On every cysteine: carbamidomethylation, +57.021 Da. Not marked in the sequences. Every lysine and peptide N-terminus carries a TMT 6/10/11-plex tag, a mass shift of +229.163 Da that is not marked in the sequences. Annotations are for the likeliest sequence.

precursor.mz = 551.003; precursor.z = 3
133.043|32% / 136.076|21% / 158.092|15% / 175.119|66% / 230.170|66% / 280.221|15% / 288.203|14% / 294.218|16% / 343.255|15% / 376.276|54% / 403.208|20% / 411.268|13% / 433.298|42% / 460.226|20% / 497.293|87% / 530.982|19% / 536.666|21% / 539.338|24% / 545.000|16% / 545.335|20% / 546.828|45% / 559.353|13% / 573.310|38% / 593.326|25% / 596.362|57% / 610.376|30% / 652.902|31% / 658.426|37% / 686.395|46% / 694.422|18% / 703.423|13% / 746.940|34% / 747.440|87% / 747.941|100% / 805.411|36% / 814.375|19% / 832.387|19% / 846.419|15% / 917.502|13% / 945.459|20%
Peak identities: 175.12 is y1 | 559.35 is y5 | 658.43 is y6 | 917.50 is y9 | 294.22 is b1(2+) | 411.27 is b3(2+) | 497.29 is b5(2+) | 546.83 is b6(2+) | 596.36 is b7(2+) | 652.90 is b8(2+) | 703.42 is b9(2+) | 158.09 is y1-NH3 | 694.42 is b9-H2O(2+) | 545.00 is p-H2O(3+) | 230.17 is intact tag | 545.34 is p-H2O(3+)+i
Candidate sequences:
  KFSGDVVLTAR, probability 99%
Mods: only the fixed ones
Formula: C69[13C]8H129N17[15N]2O20
Share of listed intensity explained: 41%
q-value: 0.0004

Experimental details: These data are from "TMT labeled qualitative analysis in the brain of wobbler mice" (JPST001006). The sample is from Mus musculus. The study compares brain proteomes of wobbler mice, a model of amyotrophic lateral sclerosis (ALS), with wild-type littermates. Samples were TMT-labelled, pooled and fractionated at high pH; each run is one fraction of the pooled mixture. Sample details: material: brain; tmt mix: wobbler and wild type; fraction: 5. Peptides were generated by digestion with trypsin. Note that the instrument was Q Exactive.